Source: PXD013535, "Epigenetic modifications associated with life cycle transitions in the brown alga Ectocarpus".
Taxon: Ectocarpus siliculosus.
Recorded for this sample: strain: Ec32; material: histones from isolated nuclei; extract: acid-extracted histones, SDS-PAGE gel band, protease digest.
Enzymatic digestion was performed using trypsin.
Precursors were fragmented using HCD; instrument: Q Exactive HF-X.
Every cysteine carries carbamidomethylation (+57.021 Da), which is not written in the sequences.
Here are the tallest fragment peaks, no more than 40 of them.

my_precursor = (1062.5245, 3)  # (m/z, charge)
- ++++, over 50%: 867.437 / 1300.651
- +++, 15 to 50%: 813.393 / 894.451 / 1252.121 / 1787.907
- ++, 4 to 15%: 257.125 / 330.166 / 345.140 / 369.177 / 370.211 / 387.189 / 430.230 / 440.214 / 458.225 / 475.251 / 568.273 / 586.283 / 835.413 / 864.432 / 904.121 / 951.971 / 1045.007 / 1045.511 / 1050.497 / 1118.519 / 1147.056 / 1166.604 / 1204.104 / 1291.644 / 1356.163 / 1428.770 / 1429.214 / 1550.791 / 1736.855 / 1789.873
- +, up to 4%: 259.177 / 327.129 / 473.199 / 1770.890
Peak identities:
m/z 257.125: internal GAQ
m/z 330.166: b3+
m/z 369.177: b4-H2O+
m/z 370.211: internal IGAQ
m/z 387.189: b4+
m/z 430.230: a5+
m/z 440.214: b5-H2O+
m/z 458.225: b5+
m/z 568.273: b6-H2O+
m/z 586.283: b6+
m/z 864.432: y6+
m/z 894.451: y15++
m/z 951.971: y16++
m/z 1045.007: y17++
m/z 1045.511: y17++ 13C
m/z 1050.497: y8+
m/z 1147.056: y19++
m/z 1252.121: y21++
m/z 1291.644: y22-H2O++
m/z 1300.651: y22++
m/z 1356.163: y23-NH3++
m/z 1770.890: y15-NH3+
m/z 1787.907: y15+
Interpretation: SEIGAQPPLGFWDPLGLLEDADQERFER
Match confidence: highly likely, 90%
Modified residues: none
Formula: C143H213N37O46
Mass error: +1.6 ppm
Explained intensity: 64%
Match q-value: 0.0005
Observed mass: 3184.552 Da